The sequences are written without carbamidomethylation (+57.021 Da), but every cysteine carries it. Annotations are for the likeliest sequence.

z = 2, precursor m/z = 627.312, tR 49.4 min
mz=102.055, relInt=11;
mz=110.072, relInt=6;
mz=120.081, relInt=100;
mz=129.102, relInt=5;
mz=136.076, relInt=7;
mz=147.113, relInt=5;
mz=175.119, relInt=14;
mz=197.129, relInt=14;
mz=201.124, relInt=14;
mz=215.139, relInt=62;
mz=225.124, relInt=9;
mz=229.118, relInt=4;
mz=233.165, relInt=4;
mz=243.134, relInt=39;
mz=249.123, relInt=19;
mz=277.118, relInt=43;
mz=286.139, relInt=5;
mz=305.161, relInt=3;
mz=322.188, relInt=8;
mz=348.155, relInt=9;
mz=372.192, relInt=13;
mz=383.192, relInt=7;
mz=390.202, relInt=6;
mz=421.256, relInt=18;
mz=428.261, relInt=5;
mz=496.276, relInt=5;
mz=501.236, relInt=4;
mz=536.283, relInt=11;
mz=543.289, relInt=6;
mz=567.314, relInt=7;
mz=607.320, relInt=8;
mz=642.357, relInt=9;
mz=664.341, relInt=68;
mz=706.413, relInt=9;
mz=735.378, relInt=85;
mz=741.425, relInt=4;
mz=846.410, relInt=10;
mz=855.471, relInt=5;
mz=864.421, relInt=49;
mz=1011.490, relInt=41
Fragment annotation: 175.119 -> y1 +R | 322.188 -> y2 +F | 421.256 -> y3 +V | 536.283 -> y4 +D | 607.320 -> y5 +A | 664.341 -> y6 +G | 735.378 -> y7 +A | 864.421 -> y8 +E | 1011.490 -> y9 +F | 243.134 -> b2 +EL | 390.202 -> b3 +F | 305.161 -> y2-17 | 846.410 -> y8-18 | 225.124 -> b2-18 | 372.192 -> b3-18 | 501.236 -> b4-18 | 102.055 -> a1 | 215.139 -> a2 | 249.123 -> internal FE-28 | 277.118 -> internal FE | 286.139 -> internal ADV | 348.155 -> internal FEA | 120.081 -> F immonium
First choice: ELFEAGADVFR
Posterior probability: 99%
Elemental formula: C57H84N14O18 | Calculated monoisotopic mass: 1252.6088 Da | Source protein: Pyruvate kinase (pyk2, Q0K5R1) | Species: Cupriavidus necator | Observed mass: 1252.609 Da

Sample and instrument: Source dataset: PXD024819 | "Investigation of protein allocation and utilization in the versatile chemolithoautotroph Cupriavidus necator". Source organism: Cupriavidus necator H16. Sample details: strain: H16 (DSM 428); genome: GCA_000009285.2; material: whole cells; setting: chemostat steady state; medium: minimal medium, ammonium limitation (fructose carbon source); dilution rate: 0.20 per hour. The digestion used trypsin. Acquisition details: instrument Q Exactive HF, fragmentation HCD.